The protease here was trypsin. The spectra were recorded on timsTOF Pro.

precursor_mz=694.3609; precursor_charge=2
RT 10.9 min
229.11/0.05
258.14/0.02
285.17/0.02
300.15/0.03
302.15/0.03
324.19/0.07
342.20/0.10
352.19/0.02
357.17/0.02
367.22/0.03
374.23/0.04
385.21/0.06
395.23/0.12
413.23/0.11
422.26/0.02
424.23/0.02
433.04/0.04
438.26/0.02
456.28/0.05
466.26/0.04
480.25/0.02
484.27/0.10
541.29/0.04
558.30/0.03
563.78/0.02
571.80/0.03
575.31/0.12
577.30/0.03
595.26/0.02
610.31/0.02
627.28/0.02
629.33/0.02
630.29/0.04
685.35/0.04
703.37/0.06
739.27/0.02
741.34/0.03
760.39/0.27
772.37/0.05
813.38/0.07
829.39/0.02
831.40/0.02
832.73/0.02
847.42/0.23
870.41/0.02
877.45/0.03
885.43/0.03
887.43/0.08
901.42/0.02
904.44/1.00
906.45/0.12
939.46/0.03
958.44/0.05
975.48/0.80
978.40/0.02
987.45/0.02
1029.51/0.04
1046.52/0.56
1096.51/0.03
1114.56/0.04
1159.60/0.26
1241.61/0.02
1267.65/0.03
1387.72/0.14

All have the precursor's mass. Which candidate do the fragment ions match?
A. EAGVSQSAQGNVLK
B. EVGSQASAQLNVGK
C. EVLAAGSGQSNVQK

C, i.e. EVLAAGSGQSNVQK. Matched b and y fragment ions: 2 for A, 2 for B and 14 for C.

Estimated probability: 99%
Explained peaks:
m/z 374.23: y3
m/z 575.31: y5
m/z 703.37: y6
m/z 760.39: y7
m/z 847.42: y8
m/z 904.44: y9
m/z 975.48: y10
m/z 1046.52: y11
m/z 1159.60: y12
m/z 342.20: b3
m/z 413.23: b4
m/z 484.27: b5
m/z 541.29: b6
m/z 685.35: b8
m/z 1241.61: b13
m/z 258.14: y2-NH3
m/z 887.43: y9-NH3
m/z 958.44: y10-NH3
m/z 571.80: y12-NH3(2+)
m/z 324.19: b3-H2O
m/z 395.23: b4-H2O
m/z 466.26: b5-H2O
m/z 610.31: b7-H2O
m/z 1096.51: b12-NH3
m/z 456.28: a5